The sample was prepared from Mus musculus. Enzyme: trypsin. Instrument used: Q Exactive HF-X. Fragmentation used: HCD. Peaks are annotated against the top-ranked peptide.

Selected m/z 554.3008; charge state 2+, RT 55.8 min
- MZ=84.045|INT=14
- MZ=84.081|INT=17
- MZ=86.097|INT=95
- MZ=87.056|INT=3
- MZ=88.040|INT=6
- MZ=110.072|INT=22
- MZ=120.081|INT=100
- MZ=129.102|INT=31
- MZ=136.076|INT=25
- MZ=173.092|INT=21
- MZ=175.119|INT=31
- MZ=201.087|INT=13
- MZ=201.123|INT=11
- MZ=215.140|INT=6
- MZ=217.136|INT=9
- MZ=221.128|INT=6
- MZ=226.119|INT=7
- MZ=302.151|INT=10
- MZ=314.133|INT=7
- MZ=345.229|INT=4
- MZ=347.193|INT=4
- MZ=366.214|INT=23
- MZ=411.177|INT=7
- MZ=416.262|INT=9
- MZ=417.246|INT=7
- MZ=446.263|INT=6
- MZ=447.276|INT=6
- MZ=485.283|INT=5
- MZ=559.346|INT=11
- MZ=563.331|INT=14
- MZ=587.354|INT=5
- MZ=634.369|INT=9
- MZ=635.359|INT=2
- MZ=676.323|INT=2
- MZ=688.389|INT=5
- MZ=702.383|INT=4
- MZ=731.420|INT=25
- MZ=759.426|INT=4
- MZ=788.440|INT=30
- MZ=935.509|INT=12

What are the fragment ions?
175.119 is y1 +R, 416.262 is y4 +AAV, 563.331 is y5 +F, 634.369 is y6 +A, 731.420 is y7 +P, 366.214 is y7++, 788.440 is y8 +G, 935.509 is y9 +F, 173.092 is b2 +AT, 302.151 is b3-H2O, 226.119 is internal GPA, 120.081 is imm(F)

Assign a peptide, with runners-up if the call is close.
#1 ATFGPAFAAVR: 0.99

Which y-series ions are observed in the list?
y1, y4, y5, y6, y7, y8 and y9.

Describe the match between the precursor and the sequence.
Calculation gives m/z 554.3009, hence an error of -0.2 ppm.